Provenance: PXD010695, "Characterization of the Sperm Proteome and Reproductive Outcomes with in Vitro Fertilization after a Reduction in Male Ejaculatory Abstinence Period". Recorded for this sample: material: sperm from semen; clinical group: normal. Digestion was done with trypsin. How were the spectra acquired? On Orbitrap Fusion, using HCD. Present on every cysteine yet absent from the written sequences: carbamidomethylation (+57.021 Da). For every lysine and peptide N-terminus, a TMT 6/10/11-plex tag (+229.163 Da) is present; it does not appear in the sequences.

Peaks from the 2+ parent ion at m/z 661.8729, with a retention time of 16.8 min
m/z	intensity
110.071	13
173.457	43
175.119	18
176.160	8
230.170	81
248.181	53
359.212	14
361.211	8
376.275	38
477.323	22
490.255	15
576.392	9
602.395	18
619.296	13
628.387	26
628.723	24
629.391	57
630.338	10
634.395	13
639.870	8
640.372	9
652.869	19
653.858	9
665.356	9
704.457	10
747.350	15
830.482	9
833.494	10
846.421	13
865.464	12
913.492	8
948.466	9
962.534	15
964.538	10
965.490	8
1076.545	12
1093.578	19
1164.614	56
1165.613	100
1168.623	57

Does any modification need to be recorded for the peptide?
No, there is none to report.

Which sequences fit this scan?
MEEQVTK
Confidence: 0.99

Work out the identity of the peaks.
mz,ion
376.275,y1 +K
477.323,y2 +T
576.392,y3 +V
704.457,y4 +Q
833.494,y5 +E
962.534,y6 +E
361.211,b1 +M
490.255,b2 +E
619.296,b3 +E
747.350,b4 +Q
846.421,b5 +V
652.869,parent-H2O(2+)
230.170,tag ion

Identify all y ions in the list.
y1, y2, y3, y4, y5 and y6.

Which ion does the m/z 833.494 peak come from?
The peak at m/z 833.494 is assigned to y5, which represents the last 5 residues (EQVTK), charge 1+.

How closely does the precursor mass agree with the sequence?
The error is -0.4 ppm relative to the theoretical m/z of 661.8731.